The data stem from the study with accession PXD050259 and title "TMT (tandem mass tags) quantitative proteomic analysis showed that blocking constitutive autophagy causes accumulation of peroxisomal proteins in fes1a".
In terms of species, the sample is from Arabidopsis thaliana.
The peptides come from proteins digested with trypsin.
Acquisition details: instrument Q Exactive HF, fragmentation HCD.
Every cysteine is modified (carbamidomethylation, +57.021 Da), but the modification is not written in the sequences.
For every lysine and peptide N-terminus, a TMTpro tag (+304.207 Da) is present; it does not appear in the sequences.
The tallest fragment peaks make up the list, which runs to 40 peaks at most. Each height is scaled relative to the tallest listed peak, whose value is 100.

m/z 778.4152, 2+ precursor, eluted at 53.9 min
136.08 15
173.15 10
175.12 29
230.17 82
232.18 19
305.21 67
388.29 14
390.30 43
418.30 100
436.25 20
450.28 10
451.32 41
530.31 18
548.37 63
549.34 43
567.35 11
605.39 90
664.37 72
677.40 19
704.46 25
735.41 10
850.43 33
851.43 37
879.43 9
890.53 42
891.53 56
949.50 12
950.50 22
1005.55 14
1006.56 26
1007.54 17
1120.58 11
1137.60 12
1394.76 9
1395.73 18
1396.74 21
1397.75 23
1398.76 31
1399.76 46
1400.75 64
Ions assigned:
175.12,y1 +R
530.31,y4 +QNI
879.43,y7 +YGE
1120.58,y9 +LQ
436.25,b1 +M
549.34,b2 +L
677.40,b3 +Q
136.08,imm. Y
305.21,whole tag
Hits:
- MLQYGEQNIR	0.90
Mods: only the fixed ones
Precursor mass error: +0.6 ppm
Share of listed intensity explained: 18%
Backbone bonds with an ion: 5 of 9
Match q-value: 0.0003
Protein: 26S proteasome non-ATPase regulatory subunit 2 homolog A (RPN1A, Q9SIV2)
Location: 660-669
Protein's organism: Arabidopsis thaliana
Measured neutral mass: 1554.816 Da
Stretches of unproven order: Y4-E6, Q7-I9